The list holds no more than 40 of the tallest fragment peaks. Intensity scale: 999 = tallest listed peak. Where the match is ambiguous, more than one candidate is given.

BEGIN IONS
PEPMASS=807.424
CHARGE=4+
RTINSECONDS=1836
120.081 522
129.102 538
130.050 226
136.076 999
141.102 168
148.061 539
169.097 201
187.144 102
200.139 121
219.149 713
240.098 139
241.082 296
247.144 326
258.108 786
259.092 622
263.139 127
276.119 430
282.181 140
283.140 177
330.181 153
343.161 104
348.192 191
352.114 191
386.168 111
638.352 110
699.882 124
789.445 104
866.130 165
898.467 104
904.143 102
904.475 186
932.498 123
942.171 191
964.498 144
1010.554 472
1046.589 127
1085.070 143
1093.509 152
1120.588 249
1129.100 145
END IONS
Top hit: FVTIKKDVDGAYM(+15.99)TKVDLQAKLDNLQQE (good, 90%)
Modified residues: oxidation on M13; Elemental formula: C142H232N36O47S; Calculated monoisotopic mass: 3225.6591 Da; Bond coverage: 10 of 27; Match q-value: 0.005; Protein's organism: Homo sapiens
Explained peaks: 136.076 is Imm-Y | 258.108 is y2-H2O | 219.149 is a2 | 259.092 is y2-NH3 | 148.061 is y1 | 120.081 is Imm-F | 276.119 is y2 | 247.144 is b2 | 1120.588 is b20 2+ | 130.050 is y1-H2O | 348.192 is b3 | 904.475 is b24 3+ isotope | 866.130 is b23 3+ | 330.181 is b3-H2O | 964.498 is b17 2+ | 1085.070 is b19 2+ | 1046.589 is b9 | 200.139 is int(AK) | 386.168 is y3-H2O | 343.161 is int(LDN) | 898.467 is b16-NH3 2+ | 904.143 is b24 3+

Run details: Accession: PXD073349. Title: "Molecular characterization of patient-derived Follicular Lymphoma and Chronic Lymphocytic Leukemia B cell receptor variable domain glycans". Material from Homo sapiens was analysed. Peptides were produced with Glu-C as the protease. Acquired on Orbitrap Exploris 480.